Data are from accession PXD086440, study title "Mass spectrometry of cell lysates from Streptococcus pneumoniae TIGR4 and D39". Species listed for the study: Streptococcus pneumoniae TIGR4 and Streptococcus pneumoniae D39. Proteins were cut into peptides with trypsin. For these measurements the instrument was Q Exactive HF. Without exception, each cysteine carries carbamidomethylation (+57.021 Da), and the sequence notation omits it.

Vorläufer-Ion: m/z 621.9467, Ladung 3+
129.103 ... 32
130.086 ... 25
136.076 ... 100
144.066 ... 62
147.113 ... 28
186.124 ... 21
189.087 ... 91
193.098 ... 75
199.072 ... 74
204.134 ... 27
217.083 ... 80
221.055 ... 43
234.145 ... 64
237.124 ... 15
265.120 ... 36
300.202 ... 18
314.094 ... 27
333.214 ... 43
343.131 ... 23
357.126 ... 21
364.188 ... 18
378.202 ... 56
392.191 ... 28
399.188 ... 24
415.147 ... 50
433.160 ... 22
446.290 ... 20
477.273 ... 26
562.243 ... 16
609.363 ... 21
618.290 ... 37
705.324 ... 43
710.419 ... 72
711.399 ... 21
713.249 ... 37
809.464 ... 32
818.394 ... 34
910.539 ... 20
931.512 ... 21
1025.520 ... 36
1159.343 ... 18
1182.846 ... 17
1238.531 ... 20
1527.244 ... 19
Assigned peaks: y_1-H2O 129.103, y_1-NH3 130.086, immonium Y 136.076, y_1 147.113, y_2-H2O 186.124, a_2 193.098, y_2 204.134, y_4 392.191, y_6 618.290, y_7 705.324, int(PTDM(ox)DH) 713.249, y_8 818.394
Best candidate: GYPTDM(ox)DHIISPEGMGK, probability 0.90
Elemental formula: C79H122N20O28S2; Bond coverage: 6 of 16; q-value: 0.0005; Observed mass: 1862.818 Da; Order not fixed by the main ion series: G1-I9, P12-E13, G14-M15